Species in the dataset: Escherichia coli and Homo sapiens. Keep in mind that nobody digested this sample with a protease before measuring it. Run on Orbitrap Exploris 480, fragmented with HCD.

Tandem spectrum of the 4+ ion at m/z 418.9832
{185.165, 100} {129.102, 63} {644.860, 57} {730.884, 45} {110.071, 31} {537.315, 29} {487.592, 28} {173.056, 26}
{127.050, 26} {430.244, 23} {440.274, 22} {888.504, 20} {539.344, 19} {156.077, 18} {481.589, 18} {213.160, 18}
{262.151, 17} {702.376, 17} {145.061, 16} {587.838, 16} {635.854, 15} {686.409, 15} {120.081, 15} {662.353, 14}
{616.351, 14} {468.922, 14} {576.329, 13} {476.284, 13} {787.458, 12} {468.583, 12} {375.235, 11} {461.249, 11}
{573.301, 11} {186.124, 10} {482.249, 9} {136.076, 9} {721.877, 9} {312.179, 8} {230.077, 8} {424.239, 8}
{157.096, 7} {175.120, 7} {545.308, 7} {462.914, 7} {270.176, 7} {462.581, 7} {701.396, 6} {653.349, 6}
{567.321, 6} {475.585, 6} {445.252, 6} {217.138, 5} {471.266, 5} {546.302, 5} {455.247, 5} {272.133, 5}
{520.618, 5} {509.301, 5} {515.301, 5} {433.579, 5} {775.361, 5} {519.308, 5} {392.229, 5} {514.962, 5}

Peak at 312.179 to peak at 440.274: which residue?
Taking the difference yields 128.095, in agreement with lysine (K), residue mass 128.095.

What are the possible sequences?
LVGDGGTGKTTFVKRH
Chance of being right: 99%

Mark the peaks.
y1 156.077 | y2 312.179 | y3 440.274 | y4 539.344 | y4^2 270.176 | y5 686.409 | y6 787.458 | y7 888.504 | y9^2 537.315 | y10^2 587.838 | y10^3 392.229 | y11^2 616.351 | y12^2 644.860 | y12^3 430.244 | y13^2 702.376 | y13^3 468.583 | y14^2 730.884 | y14^3 487.592 | y15^3 520.618 | b2 213.160 | y12-H2O^2 635.854 | y14-H2O^2 721.877 | a2 185.165 | int. VG-CO 129.102 | int. GD-CO 145.061 | int. VG 157.096 | int. GD 173.056 | int. GK 186.124 | int. GDG 230.077 | int. TFVK 476.284 | immonium H 110.071 | immonium F 120.081 | y13^3+i 468.922

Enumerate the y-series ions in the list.
y1, y2, y3, y4, y5, y6, y7, y9, y10, y11, y12, y13, y14 and y15.

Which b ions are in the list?
b2.

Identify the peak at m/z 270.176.
m/z 270.176 = y4^2; the last 4 residues (VKRH), charge 2+.